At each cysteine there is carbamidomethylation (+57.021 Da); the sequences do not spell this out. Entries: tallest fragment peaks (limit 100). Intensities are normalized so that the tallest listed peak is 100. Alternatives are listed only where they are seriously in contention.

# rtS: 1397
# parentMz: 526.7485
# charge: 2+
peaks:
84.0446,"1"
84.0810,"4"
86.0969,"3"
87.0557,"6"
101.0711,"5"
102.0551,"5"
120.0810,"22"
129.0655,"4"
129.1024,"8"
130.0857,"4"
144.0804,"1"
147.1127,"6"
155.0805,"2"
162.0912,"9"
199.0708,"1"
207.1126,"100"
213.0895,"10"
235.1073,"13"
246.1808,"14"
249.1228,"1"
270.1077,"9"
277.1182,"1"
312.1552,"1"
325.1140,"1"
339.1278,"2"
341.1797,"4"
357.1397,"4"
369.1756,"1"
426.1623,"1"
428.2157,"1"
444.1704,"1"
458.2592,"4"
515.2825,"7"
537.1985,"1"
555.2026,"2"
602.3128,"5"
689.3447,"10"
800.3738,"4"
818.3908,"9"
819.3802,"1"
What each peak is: 84.04 -> E-H2O immonium; 84.08 -> K-NH3 immonium; 102.06 -> E immonium; 120.08 -> F immonium; 129.10 -> y1-H2O; 130.09 -> y1-NH3; 147.11 -> y1; 155.08 -> int(GP); 207.11 -> a2; 235.11 -> b2; 246.18 -> y2; 249.12 -> int(FE-CO); 270.11 -> int(GPD); 277.12 -> int(FE); 312.16 -> int(PDV); 357.14 -> int(SGPD); 369.18 -> int(GPDV); 458.26 -> y4; 515.28 -> y5; 602.31 -> y6; 689.34 -> y7; 800.37 -> y8-H2O; 818.39 -> y8
Peptide matches:
- SFESSGPDVK | 99%
Molecular formula: C45H69N11O18 | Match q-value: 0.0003 | Protein match: DUF4167 domain-containing protein (HYPDE_41738, N0BIS3) | Protein positions: 28-37 | Order taken from the database: S1-F2, P7-D8

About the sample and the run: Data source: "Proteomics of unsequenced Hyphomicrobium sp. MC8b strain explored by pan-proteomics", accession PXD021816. The sample was obtained from Hyphomicrobium sp. MC8b. Differential label-free shotgun proteomics of the unsequenced dichloromethane-degrading bacterium Hyphomicrobium sp. MC8b grown with dichloromethane or methanol as sole carbon source (five biological replicates each in the study), searched against a pan-proteome database of 13 Hyphomicrobium genomes. The aim was to identify proteins needed for dichloromethane degradation, notably the DcmA dehalogenase. Recorded for this sample: strain: MC8b; material: cells; medium: mineral minimal medium; time: exponential phase; genome: PRJEB40967. The digesting enzyme was trypsin. Tandem mass spectra were obtained on Q Exactive HF.